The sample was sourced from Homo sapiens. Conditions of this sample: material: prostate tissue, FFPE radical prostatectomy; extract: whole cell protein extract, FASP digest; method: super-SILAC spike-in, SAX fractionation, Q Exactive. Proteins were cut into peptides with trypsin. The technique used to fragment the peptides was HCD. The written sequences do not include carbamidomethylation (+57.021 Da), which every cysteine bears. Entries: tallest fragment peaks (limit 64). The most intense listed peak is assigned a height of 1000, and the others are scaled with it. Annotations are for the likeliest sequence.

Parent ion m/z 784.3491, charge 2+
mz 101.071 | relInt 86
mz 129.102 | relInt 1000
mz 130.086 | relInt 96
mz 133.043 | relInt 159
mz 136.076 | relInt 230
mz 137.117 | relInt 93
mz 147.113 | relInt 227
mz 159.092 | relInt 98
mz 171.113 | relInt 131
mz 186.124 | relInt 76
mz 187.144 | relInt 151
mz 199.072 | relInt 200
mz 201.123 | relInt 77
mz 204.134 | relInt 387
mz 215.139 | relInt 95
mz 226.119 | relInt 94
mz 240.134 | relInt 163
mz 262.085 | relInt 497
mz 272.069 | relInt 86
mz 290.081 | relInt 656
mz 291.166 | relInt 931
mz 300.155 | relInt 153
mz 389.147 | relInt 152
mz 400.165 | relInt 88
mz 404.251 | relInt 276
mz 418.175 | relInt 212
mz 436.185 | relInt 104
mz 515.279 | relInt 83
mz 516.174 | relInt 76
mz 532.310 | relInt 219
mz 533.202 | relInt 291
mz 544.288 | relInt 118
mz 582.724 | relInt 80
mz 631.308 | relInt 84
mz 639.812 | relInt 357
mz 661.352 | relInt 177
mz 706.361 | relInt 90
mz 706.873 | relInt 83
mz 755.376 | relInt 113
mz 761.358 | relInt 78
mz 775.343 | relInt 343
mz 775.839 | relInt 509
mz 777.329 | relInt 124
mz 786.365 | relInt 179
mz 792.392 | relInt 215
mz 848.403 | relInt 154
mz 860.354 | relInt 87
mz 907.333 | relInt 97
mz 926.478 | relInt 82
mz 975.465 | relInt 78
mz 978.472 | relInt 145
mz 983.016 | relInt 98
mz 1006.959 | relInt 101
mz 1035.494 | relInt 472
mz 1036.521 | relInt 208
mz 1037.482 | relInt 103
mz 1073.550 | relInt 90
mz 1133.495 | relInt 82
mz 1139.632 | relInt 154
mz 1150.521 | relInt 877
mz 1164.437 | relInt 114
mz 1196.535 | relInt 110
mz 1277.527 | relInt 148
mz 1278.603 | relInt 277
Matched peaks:
immonium Q	101.071
y1-H2O	129.102
y1-NH3	130.086
a1	133.043
y1	147.113
immonium W	159.092
y2-H2O	186.124
int. IS	201.123
y2	204.134
a2	262.085
b2-H2O	272.069
b2	290.081
y3	291.166
int. MEQ	389.147
b3-H2O	400.165
y4	404.251
b3	418.175
y5-NH3	515.279
b4-NH3	516.174
y5	532.310
b4	533.202
b9^2	582.724
y11^2	639.812
y6	661.352
prec-H2O^2	775.343
prec-NH3^2	775.839
y7	792.392
y8	978.472
y9	1035.494
y10-NH3	1133.495
y10	1150.521
b9	1164.437
b10	1277.527
Peptide call: CEKN(+0.98)GWMEQISGK, very strong
Modifications: deamidation on N4 | Precursor error: +1.9 ppm | Taxon: Homo sapiens | Precursor neutral mass: 1566.684 Da